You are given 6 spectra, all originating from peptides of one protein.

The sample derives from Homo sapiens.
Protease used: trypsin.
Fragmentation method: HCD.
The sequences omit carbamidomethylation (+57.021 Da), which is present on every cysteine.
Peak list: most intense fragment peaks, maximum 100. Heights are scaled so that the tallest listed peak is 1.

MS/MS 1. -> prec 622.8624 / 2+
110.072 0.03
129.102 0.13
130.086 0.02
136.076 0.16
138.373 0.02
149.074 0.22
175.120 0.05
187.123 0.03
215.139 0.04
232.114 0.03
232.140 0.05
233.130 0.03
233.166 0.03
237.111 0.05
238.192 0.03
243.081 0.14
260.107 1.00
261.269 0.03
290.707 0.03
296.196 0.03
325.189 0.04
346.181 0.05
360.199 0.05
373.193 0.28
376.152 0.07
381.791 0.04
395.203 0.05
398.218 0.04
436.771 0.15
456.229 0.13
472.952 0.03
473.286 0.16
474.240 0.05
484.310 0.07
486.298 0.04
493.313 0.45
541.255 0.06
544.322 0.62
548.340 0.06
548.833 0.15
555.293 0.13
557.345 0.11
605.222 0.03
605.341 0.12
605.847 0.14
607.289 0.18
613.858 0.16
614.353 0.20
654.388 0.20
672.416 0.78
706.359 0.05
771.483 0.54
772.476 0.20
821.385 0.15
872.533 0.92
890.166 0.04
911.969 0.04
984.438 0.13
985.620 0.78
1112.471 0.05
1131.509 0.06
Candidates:
  MQLTVKALQGR - almost certain, 99%
Labelled peaks:
* 260.107 = b2
* 872.533 = y8
* 672.416 = y6
* 985.620 = y9
* 544.322 = y5
* 771.483 = y7
* 493.313 = y9++
* 373.193 = b3
* 614.353 = precursor-NH3++
* 613.858 = precursor-H2O++
* 473.286 = y4
* 548.833 = y10-NH3++
* 436.771 = y8++
* 243.081 = b2-NH3
* 456.229 = b4-H2O
* 555.293 = b5-H2O
* 557.345 = y10++
* 484.310 = y9-H2O++
* 548.340 = y10-H2O++
* 360.199 = y3
* 175.120 = y1
* 474.240 = b4
* 232.140 = y2
* 215.139 = int. LT
* 232.114 = a2

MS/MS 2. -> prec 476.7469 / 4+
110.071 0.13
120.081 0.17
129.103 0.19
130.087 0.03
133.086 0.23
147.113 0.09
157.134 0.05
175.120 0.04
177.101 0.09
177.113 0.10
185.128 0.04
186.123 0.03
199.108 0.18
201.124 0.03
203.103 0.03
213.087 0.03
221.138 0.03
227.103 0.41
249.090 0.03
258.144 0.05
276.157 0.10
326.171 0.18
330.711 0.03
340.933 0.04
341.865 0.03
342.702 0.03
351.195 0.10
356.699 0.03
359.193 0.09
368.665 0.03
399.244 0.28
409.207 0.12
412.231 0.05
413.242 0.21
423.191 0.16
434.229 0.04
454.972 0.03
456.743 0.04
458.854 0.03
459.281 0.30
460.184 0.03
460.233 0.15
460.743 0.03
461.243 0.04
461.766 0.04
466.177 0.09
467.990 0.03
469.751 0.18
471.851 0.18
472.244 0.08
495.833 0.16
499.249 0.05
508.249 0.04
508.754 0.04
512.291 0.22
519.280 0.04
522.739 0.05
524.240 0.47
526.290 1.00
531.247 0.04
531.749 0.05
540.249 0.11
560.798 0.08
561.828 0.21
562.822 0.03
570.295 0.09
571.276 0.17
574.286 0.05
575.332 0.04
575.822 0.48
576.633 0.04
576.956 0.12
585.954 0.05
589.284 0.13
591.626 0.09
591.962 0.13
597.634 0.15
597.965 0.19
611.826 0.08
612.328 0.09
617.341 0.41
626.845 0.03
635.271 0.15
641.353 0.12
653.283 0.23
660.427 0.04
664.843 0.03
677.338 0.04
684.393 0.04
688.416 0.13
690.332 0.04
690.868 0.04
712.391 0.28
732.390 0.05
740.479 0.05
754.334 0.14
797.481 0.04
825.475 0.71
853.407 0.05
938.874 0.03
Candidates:
  LASRFLHPEVTETM[+15.9949]EK - almost certain, 99%
Labelled peaks:
* 526.290 = b9++
* 825.475 = b7
* 575.822 = b10++
* 524.240 = y4
* 227.103 = int. PE
* 617.341 = b11-H2O++
* 653.283 = y5
* 413.242 = b7++
* 597.965 = y15+++ isotope
* 129.103 = y1-H2O
* 326.171 = int. PEV
* 199.108 = int. PE-CO
* 120.081 = immonium F
* 423.191 = y3
* 597.634 = y15+++
* 635.271 = y5-H2O
* 754.334 = y6
* 688.416 = b6
* 110.071 = immonium H
* 589.284 = y5-CH4SO
* 540.249 = y9++
* 276.157 = y2
* 351.195 = b9+++
* 359.193 = y3-CH4SO
* 147.113 = y1
* 472.244 = precursor-H2O++++
* 157.134 = a2
* 732.390 = b13-H2O++
* 258.144 = y2-H2O
* 531.749 = y9-H2O++ isotope
* 853.407 = y7
* 575.332 = b5
* 690.868 = b12++
* 797.481 = a7
* 690.332 = y6-CH4SO
* 531.247 = y9-H2O++
* 508.754 = y9-CH4SO++ isotope
* 461.766 = b8++
* 508.249 = y9-CH4SO++
* 185.128 = b2
* 130.087 = y1-NH3
* 249.090 = int. TM[+15.9949]
* 460.743 = precursor-CH4SO++++
* 368.665 = y6-H2O++
* 201.124 = int. VT

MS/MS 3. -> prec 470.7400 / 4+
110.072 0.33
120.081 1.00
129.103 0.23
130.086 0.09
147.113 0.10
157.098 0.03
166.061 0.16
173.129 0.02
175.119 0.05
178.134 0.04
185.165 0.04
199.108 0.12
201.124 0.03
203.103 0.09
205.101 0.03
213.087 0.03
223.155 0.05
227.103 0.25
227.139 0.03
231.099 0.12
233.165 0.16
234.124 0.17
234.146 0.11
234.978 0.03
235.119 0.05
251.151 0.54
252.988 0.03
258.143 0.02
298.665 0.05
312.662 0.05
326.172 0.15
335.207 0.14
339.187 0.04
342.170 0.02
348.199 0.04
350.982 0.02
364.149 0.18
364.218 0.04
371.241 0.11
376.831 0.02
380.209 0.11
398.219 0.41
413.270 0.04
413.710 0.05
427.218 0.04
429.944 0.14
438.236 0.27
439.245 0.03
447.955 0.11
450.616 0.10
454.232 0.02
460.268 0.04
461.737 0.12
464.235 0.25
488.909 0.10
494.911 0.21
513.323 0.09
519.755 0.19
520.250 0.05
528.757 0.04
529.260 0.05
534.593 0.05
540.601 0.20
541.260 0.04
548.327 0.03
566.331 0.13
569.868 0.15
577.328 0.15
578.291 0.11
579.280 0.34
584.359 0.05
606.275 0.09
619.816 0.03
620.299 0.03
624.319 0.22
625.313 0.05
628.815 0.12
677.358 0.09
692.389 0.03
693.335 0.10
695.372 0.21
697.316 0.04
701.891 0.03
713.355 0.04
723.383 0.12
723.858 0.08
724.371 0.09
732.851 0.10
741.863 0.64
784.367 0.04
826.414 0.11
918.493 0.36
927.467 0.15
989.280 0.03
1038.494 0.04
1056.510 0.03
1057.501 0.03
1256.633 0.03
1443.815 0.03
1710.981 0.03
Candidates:
  FLHPEVTETMEKGFSK - almost certain, 99%
Labelled peaks:
* 120.081 = immonium F
* 741.863 = y13++
* 251.151 = int. LH
* 398.219 = b3
* 579.280 = y10++
* 110.072 = immonium H
* 438.236 = y4
* 227.103 = int. PE
* 464.235 = y8++
* 129.103 = y1-H2O
* 624.319 = b5
* 695.372 = y6
* 494.911 = y13+++
* 540.601 = y14+++
* 519.755 = y9-H2O++
* 233.165 = a2
* 927.467 = y8
* 326.172 = int. PEV
* 566.331 = y5
* 231.099 = int. TE
* 628.815 = y11++
* 723.383 = b6
* 199.108 = int. PE-CO
* 234.146 = y2
* 826.414 = y7
* 578.291 = y15+++
* 380.209 = b3-H2O
* 732.851 = y13-H2O++
* 147.113 = y1
* 693.335 = y12++
* 203.103 = int. TE-CO
* 677.358 = y6-H2O
* 130.086 = y1-NH3
* 312.662 = b5++
* 223.155 = int. LH-CO
* 413.710 = y7++
* 235.119 = int. HP
* 529.260 = y9++ isotope
* 528.757 = y9++
* 339.187 = y6-H2O++
* 1038.494 = y9-H2O
* 427.218 = int. PEVT
* 1256.633 = y11
* 213.087 = int. TE-H2O
* 201.124 = int. VT
* 1056.510 = y9
* 620.299 = y11-NH3++
* 173.129 = int. VT-CO

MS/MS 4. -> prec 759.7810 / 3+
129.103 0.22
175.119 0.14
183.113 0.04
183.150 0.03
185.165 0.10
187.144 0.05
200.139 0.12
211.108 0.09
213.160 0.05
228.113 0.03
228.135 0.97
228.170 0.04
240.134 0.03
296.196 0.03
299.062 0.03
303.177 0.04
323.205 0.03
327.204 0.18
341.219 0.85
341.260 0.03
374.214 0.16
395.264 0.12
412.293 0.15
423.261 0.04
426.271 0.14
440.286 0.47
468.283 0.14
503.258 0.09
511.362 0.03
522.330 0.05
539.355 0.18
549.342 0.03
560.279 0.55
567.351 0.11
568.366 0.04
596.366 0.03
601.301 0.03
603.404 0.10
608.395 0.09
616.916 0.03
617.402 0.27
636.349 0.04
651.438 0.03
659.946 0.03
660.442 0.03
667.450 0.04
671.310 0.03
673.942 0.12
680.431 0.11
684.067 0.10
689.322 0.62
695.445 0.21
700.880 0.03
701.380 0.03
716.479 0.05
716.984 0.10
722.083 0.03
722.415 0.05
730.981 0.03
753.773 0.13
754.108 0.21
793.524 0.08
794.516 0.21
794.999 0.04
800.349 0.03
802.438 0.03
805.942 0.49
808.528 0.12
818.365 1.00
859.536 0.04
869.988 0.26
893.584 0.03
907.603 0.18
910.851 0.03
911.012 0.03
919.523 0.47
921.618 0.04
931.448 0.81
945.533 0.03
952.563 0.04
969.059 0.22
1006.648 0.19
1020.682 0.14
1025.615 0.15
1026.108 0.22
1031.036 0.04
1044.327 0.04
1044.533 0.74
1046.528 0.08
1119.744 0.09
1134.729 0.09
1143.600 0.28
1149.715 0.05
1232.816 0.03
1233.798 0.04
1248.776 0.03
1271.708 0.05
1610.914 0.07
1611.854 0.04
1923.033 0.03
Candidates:
  LNLVVKPLEKVLLEEGEAQR - almost certain, 99%
Labelled peaks:
* 818.365 = y7
* 228.135 = b2
* 341.219 = b3
* 931.448 = y8
* 1044.533 = y9
* 689.322 = y6
* 560.279 = y5
* 805.942 = y14++
* 440.286 = b4
* 919.523 = y16++
* 1143.600 = y10
* 617.402 = b11++
* 869.988 = y15++
* 969.059 = y17++
* 754.108 = precursor-NH3+++
* 539.355 = b5
* 327.204 = int. NLV
* 374.214 = y3
* 412.293 = a4
* 426.271 = int. NLVV
* 468.283 = int. KPLE
* 175.119 = y1
* 753.773 = precursor-H2O+++
* 200.139 = a2
* 673.942 = b12++
* 680.431 = int. PLEKVL
* 567.351 = int. PLEKV
* 684.067 = y18+++
* 185.165 = int. LV-CO
* 211.108 = b2-NH3
* 608.395 = b11-H2O++
* 1134.729 = b10
* 503.258 = y4
* 722.415 = y19+++ isotope
* 213.160 = int. LV
* 522.330 = b5-NH3
* 1271.708 = y11
* 952.563 = b17++
* 667.450 = b6
* 636.349 = y11++
* 423.261 = b4-NH3
* 228.170 = int. VK
* 794.999 = b14++
* 1233.798 = b11
* 303.177 = y2
* 859.536 = b15++
* 701.380 = y12++ isotope
* 722.083 = y19+++
* 671.310 = y6-H2O
* 911.012 = y16-NH3++
* 511.362 = a5
* 800.349 = y7-H2O
* 323.205 = b3-H2O
* 700.880 = y12++

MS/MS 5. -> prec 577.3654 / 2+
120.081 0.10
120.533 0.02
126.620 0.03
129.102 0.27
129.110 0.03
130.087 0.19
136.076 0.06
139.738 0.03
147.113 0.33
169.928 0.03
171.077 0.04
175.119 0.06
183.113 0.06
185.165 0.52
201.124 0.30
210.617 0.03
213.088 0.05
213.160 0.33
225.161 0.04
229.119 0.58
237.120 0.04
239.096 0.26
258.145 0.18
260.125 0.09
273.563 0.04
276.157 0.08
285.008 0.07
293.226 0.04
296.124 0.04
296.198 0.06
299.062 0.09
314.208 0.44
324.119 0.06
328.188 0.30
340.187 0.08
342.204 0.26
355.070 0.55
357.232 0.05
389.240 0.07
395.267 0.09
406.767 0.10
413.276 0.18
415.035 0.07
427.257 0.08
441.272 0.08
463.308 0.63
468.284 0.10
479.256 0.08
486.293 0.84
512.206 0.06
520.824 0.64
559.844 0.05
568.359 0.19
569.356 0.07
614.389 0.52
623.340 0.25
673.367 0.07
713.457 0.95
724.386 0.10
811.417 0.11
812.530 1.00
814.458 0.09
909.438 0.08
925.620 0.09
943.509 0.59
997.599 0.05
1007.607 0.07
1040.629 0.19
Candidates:
  LN[+0.9840]LVVKPLEK - almost certain, 99%
Labelled peaks:
* 812.530 = y7
* 713.457 = y6
* 486.293 = y4
* 520.824 = y9++
* 463.308 = y8++
* 229.119 = b2
* 185.165 = int. LV-CO
* 614.389 = y5
* 314.208 = a3
* 147.113 = y1
* 213.160 = int. LV
* 201.124 = a2
* 328.188 = int. N[+0.9840]LV
* 129.102 = y1-H2O
* 342.204 = b3
* 1040.629 = y9
* 568.359 = precursor-H2O++
* 130.087 = y1-NH3
* 258.145 = y2-H2O
* 413.276 = a4
* 468.284 = y4-H2O
* 406.767 = y7++
* 925.620 = y8
* 441.272 = b4
* 276.157 = y2
* 427.257 = int. N[+0.9840]LVV
* 340.187 = int. PLE
* 389.240 = y3
* 1007.607 = b9
* 357.232 = y6++

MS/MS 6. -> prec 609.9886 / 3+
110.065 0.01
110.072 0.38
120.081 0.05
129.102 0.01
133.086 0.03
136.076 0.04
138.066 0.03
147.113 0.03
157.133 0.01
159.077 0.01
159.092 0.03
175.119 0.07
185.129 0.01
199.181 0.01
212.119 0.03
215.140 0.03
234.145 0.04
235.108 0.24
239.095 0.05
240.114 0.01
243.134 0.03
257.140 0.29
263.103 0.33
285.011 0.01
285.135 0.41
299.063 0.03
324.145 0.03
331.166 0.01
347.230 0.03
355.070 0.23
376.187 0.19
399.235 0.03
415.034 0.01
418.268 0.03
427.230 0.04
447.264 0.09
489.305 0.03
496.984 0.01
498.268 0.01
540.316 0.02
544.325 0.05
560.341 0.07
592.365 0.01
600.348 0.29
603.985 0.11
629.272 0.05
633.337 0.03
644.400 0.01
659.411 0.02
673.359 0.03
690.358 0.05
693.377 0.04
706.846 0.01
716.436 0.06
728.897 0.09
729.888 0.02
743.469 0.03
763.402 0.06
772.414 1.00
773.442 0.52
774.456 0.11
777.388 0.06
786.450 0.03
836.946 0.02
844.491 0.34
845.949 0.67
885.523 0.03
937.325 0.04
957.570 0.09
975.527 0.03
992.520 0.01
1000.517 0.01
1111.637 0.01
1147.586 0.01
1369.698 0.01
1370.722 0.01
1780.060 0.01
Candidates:
  HFSAADASRVLEQLQR - almost certain, 99%
Labelled peaks:
* 772.414 = y14++
* 845.949 = y15++
* 285.135 = b2
* 110.072 = immonium H
* 600.348 = y10++
* 257.140 = a2
* 235.108 = int. FS
* 603.985 = precursor-H2O+++
* 728.897 = y13++
* 175.119 = y1
* 763.402 = b14++
* 120.081 = immonium F
* 629.272 = b6
* 544.325 = y4
* 693.377 = y12++
* 243.134 = int. LE
* 215.140 = int. LE-CO
* 399.235 = y3-NH3
* 673.359 = y5
* 885.523 = y7
* 786.450 = y6
* 836.946 = y15-H2O++
* 159.077 = int. SA
* 706.846 = b13++
* 1111.637 = y9-NH3

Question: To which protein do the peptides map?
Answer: Ubiquitin-like protein 4A (UBL4A, P11441).

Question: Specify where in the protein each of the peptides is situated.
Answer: MQLTVKALQGR (1-11), LNLVVKPLEK (67-76), LNLVVKPLEKVLLEEGEAQR (67-86), HFSAADASRVLEQLQR (106-121), LASRFLHPEVTETMEK (138-153), FLHPEVTETMEKGFSK (142-157).

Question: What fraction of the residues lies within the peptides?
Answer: Coverage = 67/157 residues = 43%.